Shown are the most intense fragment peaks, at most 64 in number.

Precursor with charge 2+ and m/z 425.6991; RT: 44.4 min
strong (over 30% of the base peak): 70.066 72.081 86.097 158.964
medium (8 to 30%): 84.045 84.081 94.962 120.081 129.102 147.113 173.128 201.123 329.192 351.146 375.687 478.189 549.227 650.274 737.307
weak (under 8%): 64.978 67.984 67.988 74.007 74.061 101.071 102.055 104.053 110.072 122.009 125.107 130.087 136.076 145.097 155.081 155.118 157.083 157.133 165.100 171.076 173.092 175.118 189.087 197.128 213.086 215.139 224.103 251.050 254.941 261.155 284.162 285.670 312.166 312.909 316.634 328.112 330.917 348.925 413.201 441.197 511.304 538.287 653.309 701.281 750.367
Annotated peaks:
* 70.066 = imm. P
* 74.061 = imm. T
* 86.097 = imm. L/I
* 145.097 = int TA-CO
* 155.081 = int PG
* 171.076 = int ST-H2O
* 173.092 = int TA
* 173.128 = a2
* 175.118 = y1
* 189.087 = int ST
* 201.123 = b2
* 284.162 = b3-H2O
* 312.166 = y3-NH3
* 316.634 = y6-H2O²⁺
* 329.192 = y3
* 478.189 = y4
* 549.227 = y5
* 650.274 = y6
* 737.307 = y7
Sequences that fit:
- LSTAC[+45.9877]PGR (secure, 99%)
Chemical formula: C33H59N11O11S2
Monoisotopic mass: 849.3837 Da
Share of listed intensity explained: 45%
Bonds covered: 6 of 7
Measured neutral mass: 849.384 Da
Order not fixed by the main ion series: P6-G7

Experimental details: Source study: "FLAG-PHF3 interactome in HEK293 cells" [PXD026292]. Sample species: Homo sapiens. Experimental condition: strain: HEK293T; material: cells (anti-FLAG immunoprecipitate); time: 48 h after transfection; extract: glycine eluate, trypsin digest. The digestion used trypsin. How were the spectra acquired? On Q Exactive, using HCD.